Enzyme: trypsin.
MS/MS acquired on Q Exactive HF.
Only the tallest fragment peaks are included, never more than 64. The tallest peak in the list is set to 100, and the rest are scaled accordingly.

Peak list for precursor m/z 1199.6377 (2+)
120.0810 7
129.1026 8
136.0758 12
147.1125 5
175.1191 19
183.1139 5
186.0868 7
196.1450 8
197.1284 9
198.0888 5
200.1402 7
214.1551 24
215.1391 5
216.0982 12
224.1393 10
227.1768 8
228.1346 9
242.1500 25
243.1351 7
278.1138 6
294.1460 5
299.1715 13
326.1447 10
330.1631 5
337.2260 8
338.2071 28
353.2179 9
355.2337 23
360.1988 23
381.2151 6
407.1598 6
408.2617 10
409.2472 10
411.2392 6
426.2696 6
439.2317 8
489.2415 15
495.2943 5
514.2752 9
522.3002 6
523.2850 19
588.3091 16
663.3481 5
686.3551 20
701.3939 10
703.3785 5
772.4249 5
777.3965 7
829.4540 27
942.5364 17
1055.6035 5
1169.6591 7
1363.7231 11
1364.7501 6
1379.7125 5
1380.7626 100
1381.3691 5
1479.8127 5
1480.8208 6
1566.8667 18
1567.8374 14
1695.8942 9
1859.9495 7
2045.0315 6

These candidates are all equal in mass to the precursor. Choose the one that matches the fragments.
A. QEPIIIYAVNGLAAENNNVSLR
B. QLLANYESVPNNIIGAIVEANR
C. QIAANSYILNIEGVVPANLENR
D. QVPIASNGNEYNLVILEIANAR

B, that is, QLLANYESVPNNIIGAIVEANR. Per candidate, the matched b and y ions number 2 for A, 17 for B, 2 for C and 3 for D.

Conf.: high
Annotation: 175.1191 y1; 360.1988 y3; 489.2415 y4; 588.3091 y5; 701.3939 y6; 772.4249 y7; 829.4540 y8; 942.5364 y9; 1169.6591 y11; 1380.7626 y13; 1479.8127 y14; 1566.8667 y15; 1695.8942 y16; 242.1500 b2; 355.2337 b3; 426.2696 b4; 703.3785 b6; 1363.7231 y13-NH3; 224.1393 b2-H2O; 337.2260 b3-H2O; 338.2071 b3-NH3; 408.2617 b4-H2O; 409.2472 b4-NH3; 522.3002 b5-H2O; 523.2850 b5-NH3; 686.3551 b6-NH3; 214.1551 a2; 186.0868 int. AN; 197.1284 int. VP; 200.1402 int. NI-CO; 227.1768 int. LL; 228.1346 int. NI; 278.1138 int. NY; 299.1715 int. LAN; 326.1447 int. PNN; 439.2317 int. PNNI; 136.0758 Y immonium; 1480.8208 y14 iso1